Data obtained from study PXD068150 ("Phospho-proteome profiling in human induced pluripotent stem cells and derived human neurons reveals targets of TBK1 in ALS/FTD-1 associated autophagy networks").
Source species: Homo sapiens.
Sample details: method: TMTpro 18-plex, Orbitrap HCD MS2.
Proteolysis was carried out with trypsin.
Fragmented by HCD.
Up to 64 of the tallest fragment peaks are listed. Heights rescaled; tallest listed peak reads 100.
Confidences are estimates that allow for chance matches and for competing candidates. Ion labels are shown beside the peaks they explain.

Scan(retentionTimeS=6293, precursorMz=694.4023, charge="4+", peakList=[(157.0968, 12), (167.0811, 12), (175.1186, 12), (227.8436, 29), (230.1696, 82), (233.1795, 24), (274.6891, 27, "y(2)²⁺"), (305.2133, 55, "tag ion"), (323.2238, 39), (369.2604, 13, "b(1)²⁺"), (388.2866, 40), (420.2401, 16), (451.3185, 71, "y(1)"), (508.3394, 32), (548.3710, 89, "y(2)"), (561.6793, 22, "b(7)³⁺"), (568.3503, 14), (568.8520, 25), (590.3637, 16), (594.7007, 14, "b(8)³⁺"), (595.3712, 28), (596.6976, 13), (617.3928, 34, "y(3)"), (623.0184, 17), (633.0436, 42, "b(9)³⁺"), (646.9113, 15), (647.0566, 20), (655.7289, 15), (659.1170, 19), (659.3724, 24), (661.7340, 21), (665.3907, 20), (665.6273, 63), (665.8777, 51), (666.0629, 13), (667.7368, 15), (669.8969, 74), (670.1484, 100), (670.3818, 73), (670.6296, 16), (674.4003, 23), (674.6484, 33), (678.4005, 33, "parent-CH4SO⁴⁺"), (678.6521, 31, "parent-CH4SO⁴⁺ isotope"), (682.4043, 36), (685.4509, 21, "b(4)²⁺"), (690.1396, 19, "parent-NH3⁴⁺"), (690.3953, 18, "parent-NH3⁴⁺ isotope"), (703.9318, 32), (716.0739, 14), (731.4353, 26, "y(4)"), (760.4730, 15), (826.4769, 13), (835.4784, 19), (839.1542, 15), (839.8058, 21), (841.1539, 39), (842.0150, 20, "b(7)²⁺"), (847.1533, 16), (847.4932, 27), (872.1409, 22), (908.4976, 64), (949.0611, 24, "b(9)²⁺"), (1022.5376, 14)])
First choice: [TMTpro]-K[TMTpro]K[TMTpro]AEPSEVDM[Oxidation]NS[Dehydrated]PK[TMTpro] - 90%
PTMs: a TMTpro tag on the N-terminus, a TMTpro tag on K1, a TMTpro tag on K2, oxidation on M10, dehydration on S12 and a TMTpro tag on K14
Molecular formula: C97[13C]28H208N22[15N]8O36S
Calculated monoisotopic mass: 2773.5790 Da
Precursor error: +0.4 ppm
From protein: Nucleolar RNA helicase 2 (DDX21, Q9NR30)
Protein's organism: Homo sapiens
Stretches of unproven order: K2-E4, P5-E7